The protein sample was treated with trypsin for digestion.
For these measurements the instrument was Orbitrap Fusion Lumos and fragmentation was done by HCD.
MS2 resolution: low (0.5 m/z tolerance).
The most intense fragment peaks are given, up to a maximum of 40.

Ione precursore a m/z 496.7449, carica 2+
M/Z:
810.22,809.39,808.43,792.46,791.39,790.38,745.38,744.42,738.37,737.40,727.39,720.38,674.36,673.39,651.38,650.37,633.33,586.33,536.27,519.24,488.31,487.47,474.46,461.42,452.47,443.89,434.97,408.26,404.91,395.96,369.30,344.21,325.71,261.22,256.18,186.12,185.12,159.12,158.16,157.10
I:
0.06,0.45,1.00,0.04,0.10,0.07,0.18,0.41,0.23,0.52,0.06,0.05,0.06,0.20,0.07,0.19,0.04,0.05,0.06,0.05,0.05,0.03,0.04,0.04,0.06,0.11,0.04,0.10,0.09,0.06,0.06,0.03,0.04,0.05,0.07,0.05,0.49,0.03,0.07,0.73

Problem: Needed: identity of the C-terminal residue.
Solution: Lysine, K.

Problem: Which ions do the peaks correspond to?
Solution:
- y2, 261.22
- y3, 408.26
- y4, 536.27
- y5, 650.37
- y5 2+, 325.71
- y6, 737.40
- y6 2+, 369.30
- y7, 808.43
- y7 2+, 404.91
- y8 2+, 461.42
- b2, 185.12
- b3, 256.18
- y4-NH3, 519.24
- y5-NH3, 633.33
- y6-NH3, 720.38
- y7-H2O, 790.38
- y7-NH3, 791.39
- a2, 157.10
- y5 13C, 651.38
- y6 13C, 738.37
- y7-NH3 13C, 792.46
- y7 13C, 809.39

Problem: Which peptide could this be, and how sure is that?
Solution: ALASNQM(ox)NK (prob. 0.99)

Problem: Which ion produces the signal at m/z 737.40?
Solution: The peak at m/z 737.40 is y6: the last 6 residues (SNQMNK), charge 1+.

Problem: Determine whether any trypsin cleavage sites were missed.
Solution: No.